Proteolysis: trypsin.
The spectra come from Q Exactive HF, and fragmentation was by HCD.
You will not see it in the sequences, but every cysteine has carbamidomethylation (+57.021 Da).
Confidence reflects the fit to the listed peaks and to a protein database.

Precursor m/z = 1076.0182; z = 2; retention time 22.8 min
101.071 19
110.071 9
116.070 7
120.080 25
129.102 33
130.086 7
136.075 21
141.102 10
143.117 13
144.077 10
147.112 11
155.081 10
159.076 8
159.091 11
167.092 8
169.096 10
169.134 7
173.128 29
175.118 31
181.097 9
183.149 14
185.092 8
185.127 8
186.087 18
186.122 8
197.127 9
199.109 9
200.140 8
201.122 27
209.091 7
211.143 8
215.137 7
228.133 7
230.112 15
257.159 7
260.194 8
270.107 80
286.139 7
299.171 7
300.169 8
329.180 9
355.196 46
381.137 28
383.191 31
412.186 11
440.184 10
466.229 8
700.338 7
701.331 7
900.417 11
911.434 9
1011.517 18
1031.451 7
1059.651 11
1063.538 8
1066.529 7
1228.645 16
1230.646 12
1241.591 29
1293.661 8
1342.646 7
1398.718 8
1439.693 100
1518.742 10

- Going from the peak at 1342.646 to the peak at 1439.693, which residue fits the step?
  A gap of 97.047 fits proline (P), residue mass 97.053.

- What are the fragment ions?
  101.071 [imm Q], 136.075 [imm Y], 173.128 [a2], 175.118 [y1], 201.122 [b2], 270.107 [int PGD], 286.139 [int GDI], 383.191 [int PGDI], 466.229 [b5-18], 700.338 [y5], 900.417 [y7], 911.434 [y16^2+], 1031.451 [y8], 1241.591 [y10], 1342.646 [y11], 1439.693 [y12]

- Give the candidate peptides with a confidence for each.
  SIEPGDIPTPLMAEYYAQR
Est. probability: 99%

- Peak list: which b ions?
  b2.

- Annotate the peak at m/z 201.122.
  The annotation at m/z 201.122 is b2, which stands for the first 2 residues (SI), charge 1+.